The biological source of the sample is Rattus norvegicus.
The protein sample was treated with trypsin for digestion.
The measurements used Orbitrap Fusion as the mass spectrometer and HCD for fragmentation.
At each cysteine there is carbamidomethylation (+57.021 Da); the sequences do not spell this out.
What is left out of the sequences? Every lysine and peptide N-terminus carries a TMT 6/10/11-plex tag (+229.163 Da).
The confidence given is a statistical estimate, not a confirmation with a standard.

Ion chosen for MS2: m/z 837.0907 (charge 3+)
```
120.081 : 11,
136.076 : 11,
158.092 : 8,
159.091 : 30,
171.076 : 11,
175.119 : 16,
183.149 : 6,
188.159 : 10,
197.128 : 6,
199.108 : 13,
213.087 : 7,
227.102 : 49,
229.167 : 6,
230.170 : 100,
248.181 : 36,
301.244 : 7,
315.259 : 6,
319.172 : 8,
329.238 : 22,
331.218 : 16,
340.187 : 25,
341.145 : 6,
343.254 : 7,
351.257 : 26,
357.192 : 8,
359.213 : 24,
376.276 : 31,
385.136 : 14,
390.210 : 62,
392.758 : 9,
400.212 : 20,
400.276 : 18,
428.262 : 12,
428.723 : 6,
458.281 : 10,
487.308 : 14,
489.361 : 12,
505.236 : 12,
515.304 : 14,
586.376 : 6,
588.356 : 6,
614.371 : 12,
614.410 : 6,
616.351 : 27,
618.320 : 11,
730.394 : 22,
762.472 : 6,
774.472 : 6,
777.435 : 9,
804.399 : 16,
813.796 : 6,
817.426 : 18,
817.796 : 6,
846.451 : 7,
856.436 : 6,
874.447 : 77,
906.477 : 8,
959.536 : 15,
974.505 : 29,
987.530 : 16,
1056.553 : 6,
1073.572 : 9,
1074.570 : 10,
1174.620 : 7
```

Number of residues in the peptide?
22 residues.

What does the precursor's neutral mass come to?
The neutral mass is 2508.250 Da, from (m/z − 1.00728) × 3.

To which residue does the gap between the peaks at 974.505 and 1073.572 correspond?
Spacing 99.067 -> valine (V), residue mass 99.068.

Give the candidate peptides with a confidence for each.
VASENSGISTCTVGLWIDAGSR
Confidence: confident

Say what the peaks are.
m/z 158.092: y1-NH3
m/z 159.091: imm(W)
m/z 175.119: y1
m/z 230.170: tag ion
m/z 301.244: a1
m/z 319.172: y3
m/z 329.238: b1
m/z 357.192: internal-GLW
m/z 390.210: y4
m/z 400.276: b2
m/z 487.308: b3
m/z 505.236: y5
m/z 588.356: a4
m/z 616.351: b4
m/z 618.320: y6
m/z 730.394: b5
m/z 804.399: y7
m/z 817.426: b6
m/z 846.451: a7
m/z 856.436: b7-H2O
m/z 874.447: b7
m/z 959.536: a8
m/z 974.505: y9
m/z 987.530: b8
m/z 1056.553: b9-H2O
m/z 1073.572: y10
m/z 1074.570: b9
m/z 1174.620: y11